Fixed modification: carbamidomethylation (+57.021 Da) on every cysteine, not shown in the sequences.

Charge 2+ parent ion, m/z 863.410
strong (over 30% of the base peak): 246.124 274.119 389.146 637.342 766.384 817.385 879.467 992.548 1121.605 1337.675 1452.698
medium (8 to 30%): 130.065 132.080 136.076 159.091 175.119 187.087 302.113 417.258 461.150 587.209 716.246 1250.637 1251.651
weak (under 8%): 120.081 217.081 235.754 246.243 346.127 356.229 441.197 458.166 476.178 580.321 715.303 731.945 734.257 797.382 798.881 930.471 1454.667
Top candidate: SWDSEEILEGYK[+114.0429]R - firm
Chemical formula: C75H112N20O27
Monoisotopic mass: 1724.8006 Da
Explained intensity: 75%
Backbone bonds with an ion: 11 of 12
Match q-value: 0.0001
Residues the ladder does not order: S1-W2
Peak labels: Imm-Y 136.08, Imm-W 159.09, y1 175.12, internal-SE 217.08, a2 246.12, b2 274.12, internal-WD 302.11, internal-SEE 346.13, b3 389.15, y2 417.26, b4-H2O 458.17, internal-DSEE 461.15, b4 476.18, y3 580.32, b5-H2O 587.21, y4 637.34, b6-H2O 716.25, b6 734.26, y5 766.38, y6 879.47, y7 992.55, y8 1121.61, y9 1250.64, y10 1337.68, y11 1452.70

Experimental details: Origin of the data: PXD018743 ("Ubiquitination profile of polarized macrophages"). The sample was sourced from Mus musculus. The sample: material: macrophages; treatment: interleukin-4; extract: K-ε-GG ubiquitin remnant peptide enrichment. Protease for the digest: trypsin. These are HCD spectra acquired on Q Exactive.